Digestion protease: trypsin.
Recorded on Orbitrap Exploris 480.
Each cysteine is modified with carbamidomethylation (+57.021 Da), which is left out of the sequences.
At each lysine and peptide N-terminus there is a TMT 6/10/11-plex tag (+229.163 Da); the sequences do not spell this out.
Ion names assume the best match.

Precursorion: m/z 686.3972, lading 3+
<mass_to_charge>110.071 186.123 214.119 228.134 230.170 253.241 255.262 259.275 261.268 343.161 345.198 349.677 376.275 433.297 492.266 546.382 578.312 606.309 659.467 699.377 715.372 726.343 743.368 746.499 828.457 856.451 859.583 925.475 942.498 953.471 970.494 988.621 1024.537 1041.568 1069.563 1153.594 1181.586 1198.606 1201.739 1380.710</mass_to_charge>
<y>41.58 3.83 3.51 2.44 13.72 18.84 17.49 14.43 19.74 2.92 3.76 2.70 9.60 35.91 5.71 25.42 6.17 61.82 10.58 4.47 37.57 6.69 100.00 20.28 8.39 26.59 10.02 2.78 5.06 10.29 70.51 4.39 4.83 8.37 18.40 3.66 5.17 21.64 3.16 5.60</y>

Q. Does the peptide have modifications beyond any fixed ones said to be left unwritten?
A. No modifications to list.

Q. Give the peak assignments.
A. imm(H) = 110.071; int(NV-CO) = 186.123; int(NV) = 214.119; int(IN) = 228.134; cleaved tag = 230.170; int(NVE) = 343.161; b1 = 345.198; y1 = 376.275; y2 = 433.297; b2 = 492.266; y3 = 546.382; a3 = 578.312; b3 = 606.309; y4 = 659.467; a4 = 715.372; b4-NH3 = 726.343; b4 = 743.368; y5 = 746.499; a5 = 828.457; b5 = 856.451; y6 = 859.583; a6 = 942.498; b6-NH3 = 953.471; b6 = 970.494; y7 = 988.621; a7 = 1041.568; b7 = 1069.563; b8-NH3 = 1181.586; b8 = 1198.606; y9 = 1201.739; b10-H2O = 1380.710

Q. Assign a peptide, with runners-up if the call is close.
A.
1. DFNHINVELSLLGK, 0.99

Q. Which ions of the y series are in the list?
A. y1, y2, y3, y4, y5, y6, y7 and y9.

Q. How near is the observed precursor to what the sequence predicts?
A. A theoretical m/z of 686.3980 puts the error at -1.2 ppm.